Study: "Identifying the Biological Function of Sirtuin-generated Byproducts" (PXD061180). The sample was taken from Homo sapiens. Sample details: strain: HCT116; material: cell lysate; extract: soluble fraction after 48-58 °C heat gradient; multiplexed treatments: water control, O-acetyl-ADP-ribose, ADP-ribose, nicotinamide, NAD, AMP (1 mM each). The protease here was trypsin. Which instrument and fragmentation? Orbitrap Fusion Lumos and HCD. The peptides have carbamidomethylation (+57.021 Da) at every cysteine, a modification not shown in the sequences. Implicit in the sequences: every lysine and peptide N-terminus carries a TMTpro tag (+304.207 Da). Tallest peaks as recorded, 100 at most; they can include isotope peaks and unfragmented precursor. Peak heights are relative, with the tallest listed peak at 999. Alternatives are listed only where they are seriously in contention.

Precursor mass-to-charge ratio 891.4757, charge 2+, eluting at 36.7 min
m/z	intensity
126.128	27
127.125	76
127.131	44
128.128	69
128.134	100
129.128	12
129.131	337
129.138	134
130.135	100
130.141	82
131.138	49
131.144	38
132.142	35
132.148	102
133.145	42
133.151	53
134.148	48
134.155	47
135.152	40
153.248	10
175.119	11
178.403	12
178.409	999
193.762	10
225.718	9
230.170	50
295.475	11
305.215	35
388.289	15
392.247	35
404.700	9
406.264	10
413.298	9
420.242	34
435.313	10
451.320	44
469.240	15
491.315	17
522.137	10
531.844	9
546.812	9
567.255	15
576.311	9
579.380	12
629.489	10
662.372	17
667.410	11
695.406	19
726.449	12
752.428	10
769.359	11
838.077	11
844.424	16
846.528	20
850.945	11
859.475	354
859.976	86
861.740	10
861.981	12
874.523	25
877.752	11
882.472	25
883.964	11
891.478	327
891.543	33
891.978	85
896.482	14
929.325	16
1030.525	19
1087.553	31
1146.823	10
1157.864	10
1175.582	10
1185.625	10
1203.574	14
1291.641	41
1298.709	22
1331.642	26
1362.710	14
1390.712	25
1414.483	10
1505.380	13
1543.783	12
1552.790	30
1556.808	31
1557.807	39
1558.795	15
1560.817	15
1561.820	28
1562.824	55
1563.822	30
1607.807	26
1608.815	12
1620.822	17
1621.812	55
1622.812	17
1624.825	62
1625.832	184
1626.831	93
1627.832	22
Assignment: SVGFGGSCFQK (very likely, 85%)
Modified residues: only the fixed ones
Formula: C67[13C]14H126N16[15N]4O22S
Calculated mass: 1780.9427 Da
Error: -3.3 ppm
Share of listed intensity explained: 45%
Cleavages seen: 8 of 10
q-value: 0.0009
Protein match: UDP-glucose 6-dehydrogenase (UGDH, O60701)
Measured neutral mass: 1780.937 Da
Order not shown by the fragments: G3-F4, G6-S7
Fragment ions: 126.128 (tag reporter) | 127.125 (tag reporter) | 127.131 (tag reporter) | 128.128 (tag reporter) | 128.134 (tag reporter) | 129.128 (tag reporter) | 129.131 (tag reporter) | 129.138 (tag reporter) | 130.135 (tag reporter) | 130.141 (tag reporter) | 131.138 (tag reporter) | 131.144 (tag reporter) | 132.142 (tag reporter) | 132.148 (tag reporter) | 133.145 (tag reporter) | 133.151 (tag reporter) | 134.148 (tag reporter) | 134.155 (tag reporter) | 135.152 (tag reporter) | 305.215 (cleaved tag) | 392.247 (b1) | 451.320 (y1) | 491.315 (b2) | 579.380 (y2) | 667.410 (a4) | 695.406 (b4) | 726.449 (y3) | 752.428 (b5) | 882.472 (precursor-H2O++) | 891.478 (precursor++) | 891.978 (precursor++ 13C) | 896.482 (b7) | 1030.525 (y6) | 1087.553 (y7) | 1175.582 (a9) | 1203.574 (b9) | 1291.641 (y9) | 1331.642 (b10) | 1390.712 (y10)